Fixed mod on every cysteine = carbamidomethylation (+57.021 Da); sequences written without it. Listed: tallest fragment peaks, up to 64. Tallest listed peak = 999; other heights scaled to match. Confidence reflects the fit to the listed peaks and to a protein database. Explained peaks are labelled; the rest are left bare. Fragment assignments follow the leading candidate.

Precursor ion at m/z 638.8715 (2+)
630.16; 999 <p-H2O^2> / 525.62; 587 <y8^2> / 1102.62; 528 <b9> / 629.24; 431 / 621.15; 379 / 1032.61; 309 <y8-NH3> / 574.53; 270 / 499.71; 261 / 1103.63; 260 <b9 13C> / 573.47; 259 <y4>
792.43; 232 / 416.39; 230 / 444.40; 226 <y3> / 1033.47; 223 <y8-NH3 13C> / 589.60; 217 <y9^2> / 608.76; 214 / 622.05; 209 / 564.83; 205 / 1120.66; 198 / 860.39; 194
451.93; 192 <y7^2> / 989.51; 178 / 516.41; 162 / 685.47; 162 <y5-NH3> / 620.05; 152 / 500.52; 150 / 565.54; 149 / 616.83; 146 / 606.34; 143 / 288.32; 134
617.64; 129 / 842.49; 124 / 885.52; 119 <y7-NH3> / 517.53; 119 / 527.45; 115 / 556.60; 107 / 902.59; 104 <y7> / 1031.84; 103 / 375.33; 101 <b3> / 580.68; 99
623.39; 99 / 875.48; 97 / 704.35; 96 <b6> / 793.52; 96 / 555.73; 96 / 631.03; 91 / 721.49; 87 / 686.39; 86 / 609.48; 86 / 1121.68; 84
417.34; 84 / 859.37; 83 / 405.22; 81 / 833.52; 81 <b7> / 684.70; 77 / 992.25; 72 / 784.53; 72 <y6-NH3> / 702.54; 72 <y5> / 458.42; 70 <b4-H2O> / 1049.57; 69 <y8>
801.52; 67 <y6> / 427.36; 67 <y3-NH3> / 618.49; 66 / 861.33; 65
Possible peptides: {"VKFTVEELRR": "99%"}
PTMs: none; Theoretical neutral mass: 1275.7299 Da; Precursor error: -1.2 ppm; Backbone bonds with an ion: 8 of 9; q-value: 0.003; Precursor neutral mass: 1275.728 Da; Order not shown by the fragments: L8-R9

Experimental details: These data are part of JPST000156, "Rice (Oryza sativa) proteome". The sample under study is from Oryza sativa. The sample: material: undifferentiated cultured cells; extract: tryptic digest. Protease used: trypsin. What were the spectra measured on? LTQ Orbitrap. MS2 resolution: low (0.5 m/z tolerance).